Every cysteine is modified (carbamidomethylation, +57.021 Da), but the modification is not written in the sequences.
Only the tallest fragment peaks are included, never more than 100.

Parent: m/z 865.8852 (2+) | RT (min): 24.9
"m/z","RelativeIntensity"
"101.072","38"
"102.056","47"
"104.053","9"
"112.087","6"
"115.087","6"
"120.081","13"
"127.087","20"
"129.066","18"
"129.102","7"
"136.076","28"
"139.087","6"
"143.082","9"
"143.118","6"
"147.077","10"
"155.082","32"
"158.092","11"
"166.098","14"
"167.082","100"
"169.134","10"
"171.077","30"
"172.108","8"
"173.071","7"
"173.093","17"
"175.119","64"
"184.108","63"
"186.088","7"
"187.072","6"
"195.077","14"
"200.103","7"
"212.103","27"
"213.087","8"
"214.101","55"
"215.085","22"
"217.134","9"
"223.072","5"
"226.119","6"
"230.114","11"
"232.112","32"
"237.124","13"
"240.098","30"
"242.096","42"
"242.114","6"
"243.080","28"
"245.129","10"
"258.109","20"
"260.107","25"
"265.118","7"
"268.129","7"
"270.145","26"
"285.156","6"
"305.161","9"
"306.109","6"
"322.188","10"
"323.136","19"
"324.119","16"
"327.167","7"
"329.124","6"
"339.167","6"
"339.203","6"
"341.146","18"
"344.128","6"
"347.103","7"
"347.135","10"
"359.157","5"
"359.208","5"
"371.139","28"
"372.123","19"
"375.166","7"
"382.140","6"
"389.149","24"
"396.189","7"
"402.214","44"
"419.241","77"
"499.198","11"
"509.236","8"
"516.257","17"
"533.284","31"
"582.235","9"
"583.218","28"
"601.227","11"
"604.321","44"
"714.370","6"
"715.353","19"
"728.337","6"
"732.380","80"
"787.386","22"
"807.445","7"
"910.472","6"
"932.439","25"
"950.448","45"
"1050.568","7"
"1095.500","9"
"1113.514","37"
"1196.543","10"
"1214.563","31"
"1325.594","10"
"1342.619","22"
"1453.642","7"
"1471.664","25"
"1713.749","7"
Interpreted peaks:
175.119 y(1)
322.188 y(2)
419.241 y(3)
533.284 y(4)
604.321 y(5)
732.380 y(6)
950.448 y(7)
1113.514 y(8)
1214.563 y(9)
1342.619 y(10)
1471.664 y(11)
260.107 b(2)
389.149 b(3)
158.092 y(1)-17
305.161 y(2)-17
402.214 y(3)-17
516.257 y(4)-17
715.353 y(6)-17
1196.543 y(9)-18
1325.594 y(10)-17
1453.642 y(11)-18
242.096 b(2)-18
243.080 b(2)-17
371.139 b(3)-18
372.123 b(3)-17
499.198 b(4)-18
601.227 b(5)-17
101.072 a(1)
232.112 a(2)
172.108 int QA-28
184.108 int NP-28
186.088 int AN
200.103 int QA
212.103 int NP
217.134 int PF-28
230.114 int QT
237.124 int TY-28
240.098 int EQ-18
245.129 int PF
258.109 int EQ
265.118 int TY
341.146 int EQT-18
347.135 int W[Dioxidation]Q
359.157 int EQT
382.140 int YW[Dioxidation]
102.056 Imm-E
104.053 Imm-M
112.087 Imm-R-17
120.081 Imm-F
136.076 Imm-Y
ID: QMEQTYW[Dioxidation]QANPFR
Match probability: 90%
Formula: C76H107N21O24S; Error: +2.3 ppm; Cleavages seen: 11 of 12; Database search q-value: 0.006; From protein: Cartilage oligomeric matrix protein (COMP, F6U3D3); Protein's organism: Equus caballus; Neutral mass: 1729.756 Da; Order not fixed by the main ion series: Q1-M2

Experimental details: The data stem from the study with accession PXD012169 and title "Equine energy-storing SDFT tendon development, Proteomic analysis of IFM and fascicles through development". The biological material was derived from Equus caballus. Enzyme used for proteolysis: trypsin. Which instrument? Q Exactive.